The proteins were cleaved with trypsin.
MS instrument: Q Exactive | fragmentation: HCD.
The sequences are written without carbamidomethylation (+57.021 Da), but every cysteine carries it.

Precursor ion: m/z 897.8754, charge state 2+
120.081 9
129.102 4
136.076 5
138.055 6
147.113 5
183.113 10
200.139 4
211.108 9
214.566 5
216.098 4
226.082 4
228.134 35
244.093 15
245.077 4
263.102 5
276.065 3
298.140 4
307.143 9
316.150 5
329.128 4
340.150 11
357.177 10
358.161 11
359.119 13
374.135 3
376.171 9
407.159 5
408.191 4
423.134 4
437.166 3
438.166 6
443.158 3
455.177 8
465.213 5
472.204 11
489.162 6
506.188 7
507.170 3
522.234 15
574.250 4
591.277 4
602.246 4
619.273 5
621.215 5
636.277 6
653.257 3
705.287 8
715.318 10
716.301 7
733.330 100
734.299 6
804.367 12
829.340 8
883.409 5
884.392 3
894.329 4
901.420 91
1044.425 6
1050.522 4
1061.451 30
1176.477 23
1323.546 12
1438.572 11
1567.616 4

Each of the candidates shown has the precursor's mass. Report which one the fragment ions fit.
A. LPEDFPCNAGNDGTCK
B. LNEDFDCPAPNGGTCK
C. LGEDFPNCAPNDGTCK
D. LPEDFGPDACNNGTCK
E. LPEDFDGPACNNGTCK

Best fit: B
How many b and y ions does each candidate match? 4 for A, 20 for B, 4 for C, 4 for D and 4 for E.

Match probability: 99%
Labelled peaks: 120.081: immonium F, 129.102: y1-H2O, 147.113: y1, 200.139: a2, 211.108: b2-NH3, 216.098: int GGT, 226.082: int NE-H2O, 228.134: b2, 244.093: int NE, 245.077: int ED, 263.102: int DF, 276.065: int DC, 307.143: y2, 329.128: int CPA, 340.150: b3-NH3, 357.177: b3, 359.119: int NED, 408.191: y3, 423.134: int FDC, 455.177: b4-NH3, 465.213: y4, 472.204: b4, 506.188: int NEDF, 507.170: int EDFD, 522.234: y5, 591.277: a5, 602.246: b5-NH3, 619.273: b5, 636.277: y6, 715.318: y7-H2O, 733.330: y7, 734.299: b6, 804.367: y8, 883.409: y9-H2O, 884.392: y9-NH3, 894.329: b7, 901.420: y9, 1061.451: y10, 1176.477: y11, 1323.546: y12, 1438.572: y13, 1567.616: y14